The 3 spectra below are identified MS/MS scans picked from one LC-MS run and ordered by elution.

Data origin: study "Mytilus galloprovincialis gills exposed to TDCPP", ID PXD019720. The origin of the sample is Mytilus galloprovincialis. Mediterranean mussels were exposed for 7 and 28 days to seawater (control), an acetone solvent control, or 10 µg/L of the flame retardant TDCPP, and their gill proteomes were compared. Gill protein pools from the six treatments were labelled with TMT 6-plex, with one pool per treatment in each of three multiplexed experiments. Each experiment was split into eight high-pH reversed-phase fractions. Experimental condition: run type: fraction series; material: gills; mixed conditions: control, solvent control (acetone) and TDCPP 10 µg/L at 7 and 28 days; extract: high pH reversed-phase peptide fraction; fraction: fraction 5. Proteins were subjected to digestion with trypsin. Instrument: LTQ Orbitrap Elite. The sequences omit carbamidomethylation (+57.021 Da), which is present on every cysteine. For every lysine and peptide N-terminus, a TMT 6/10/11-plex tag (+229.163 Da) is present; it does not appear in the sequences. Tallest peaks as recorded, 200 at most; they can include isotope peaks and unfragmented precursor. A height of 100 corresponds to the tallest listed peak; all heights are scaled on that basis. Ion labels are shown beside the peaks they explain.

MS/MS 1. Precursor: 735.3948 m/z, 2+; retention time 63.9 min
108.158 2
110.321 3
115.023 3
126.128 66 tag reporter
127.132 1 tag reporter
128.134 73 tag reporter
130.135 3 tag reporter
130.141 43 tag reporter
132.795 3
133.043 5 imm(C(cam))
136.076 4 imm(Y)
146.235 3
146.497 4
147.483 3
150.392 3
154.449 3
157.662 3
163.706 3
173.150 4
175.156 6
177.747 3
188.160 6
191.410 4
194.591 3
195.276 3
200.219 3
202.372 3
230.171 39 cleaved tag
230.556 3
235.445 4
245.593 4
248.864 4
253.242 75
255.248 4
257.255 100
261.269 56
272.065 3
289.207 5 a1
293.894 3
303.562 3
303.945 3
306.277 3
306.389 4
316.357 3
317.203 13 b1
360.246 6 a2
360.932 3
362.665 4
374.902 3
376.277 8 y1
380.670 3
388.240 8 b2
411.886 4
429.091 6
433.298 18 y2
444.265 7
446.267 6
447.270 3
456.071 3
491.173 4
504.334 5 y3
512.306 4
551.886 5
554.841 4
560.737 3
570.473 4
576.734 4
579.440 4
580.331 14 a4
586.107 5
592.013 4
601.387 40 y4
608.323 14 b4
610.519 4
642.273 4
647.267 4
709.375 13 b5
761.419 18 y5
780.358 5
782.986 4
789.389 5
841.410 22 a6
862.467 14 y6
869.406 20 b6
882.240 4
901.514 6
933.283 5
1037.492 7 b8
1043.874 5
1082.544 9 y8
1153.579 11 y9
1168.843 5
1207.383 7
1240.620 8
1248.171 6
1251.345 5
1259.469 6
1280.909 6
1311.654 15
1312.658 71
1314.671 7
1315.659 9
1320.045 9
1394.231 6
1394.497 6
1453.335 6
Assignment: SAGYTCPAGK
Reliability: near certain
Protein's organism: Mytilus galloprovincialis

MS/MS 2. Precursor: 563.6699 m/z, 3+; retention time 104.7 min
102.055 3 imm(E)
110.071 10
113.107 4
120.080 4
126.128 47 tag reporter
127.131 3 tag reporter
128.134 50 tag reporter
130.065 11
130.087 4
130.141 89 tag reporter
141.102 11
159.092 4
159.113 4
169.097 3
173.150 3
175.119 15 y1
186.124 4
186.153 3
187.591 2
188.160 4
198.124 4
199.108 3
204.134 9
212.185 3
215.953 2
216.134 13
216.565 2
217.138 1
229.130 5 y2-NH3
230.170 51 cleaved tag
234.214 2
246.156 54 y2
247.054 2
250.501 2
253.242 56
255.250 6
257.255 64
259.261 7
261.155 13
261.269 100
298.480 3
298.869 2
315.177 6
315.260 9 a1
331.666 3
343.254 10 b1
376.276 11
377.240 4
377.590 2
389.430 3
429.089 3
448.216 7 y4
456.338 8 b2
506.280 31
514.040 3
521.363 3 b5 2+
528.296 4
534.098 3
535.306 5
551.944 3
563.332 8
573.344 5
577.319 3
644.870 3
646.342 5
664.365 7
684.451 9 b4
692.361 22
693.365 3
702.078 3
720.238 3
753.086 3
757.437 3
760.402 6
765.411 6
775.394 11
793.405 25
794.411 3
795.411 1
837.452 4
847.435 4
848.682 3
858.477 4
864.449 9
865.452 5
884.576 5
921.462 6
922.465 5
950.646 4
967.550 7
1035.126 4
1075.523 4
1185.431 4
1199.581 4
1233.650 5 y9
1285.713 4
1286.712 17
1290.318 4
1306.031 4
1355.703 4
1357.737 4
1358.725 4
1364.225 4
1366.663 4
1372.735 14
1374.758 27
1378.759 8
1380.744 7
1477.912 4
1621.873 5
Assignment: IIIDKAESDAR
Reliability: very likely
Protein's organism: Mytilus galloprovincialis

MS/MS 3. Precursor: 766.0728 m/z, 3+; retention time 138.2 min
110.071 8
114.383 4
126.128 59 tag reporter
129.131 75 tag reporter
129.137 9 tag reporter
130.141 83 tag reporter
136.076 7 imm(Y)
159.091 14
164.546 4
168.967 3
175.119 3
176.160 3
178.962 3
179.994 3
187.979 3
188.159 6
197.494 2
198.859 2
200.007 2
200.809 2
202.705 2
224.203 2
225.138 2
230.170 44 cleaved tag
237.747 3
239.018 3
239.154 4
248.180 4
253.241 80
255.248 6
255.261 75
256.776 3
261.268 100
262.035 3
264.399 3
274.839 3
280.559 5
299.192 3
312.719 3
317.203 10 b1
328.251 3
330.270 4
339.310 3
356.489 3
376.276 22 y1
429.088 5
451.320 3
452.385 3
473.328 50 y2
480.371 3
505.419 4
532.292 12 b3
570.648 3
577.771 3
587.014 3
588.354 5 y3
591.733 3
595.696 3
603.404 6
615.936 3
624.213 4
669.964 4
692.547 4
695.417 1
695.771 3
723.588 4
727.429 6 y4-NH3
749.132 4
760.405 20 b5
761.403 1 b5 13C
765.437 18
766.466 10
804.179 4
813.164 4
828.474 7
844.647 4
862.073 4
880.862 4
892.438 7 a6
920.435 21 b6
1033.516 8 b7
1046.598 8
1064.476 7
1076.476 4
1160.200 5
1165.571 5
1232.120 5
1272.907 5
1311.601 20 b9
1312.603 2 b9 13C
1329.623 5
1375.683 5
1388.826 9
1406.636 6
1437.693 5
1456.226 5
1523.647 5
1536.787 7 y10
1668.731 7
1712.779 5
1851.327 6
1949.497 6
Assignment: STNLDCIYDQLRDPK
Reliability: near certain
Protein's organism: Mytilus galloprovincialis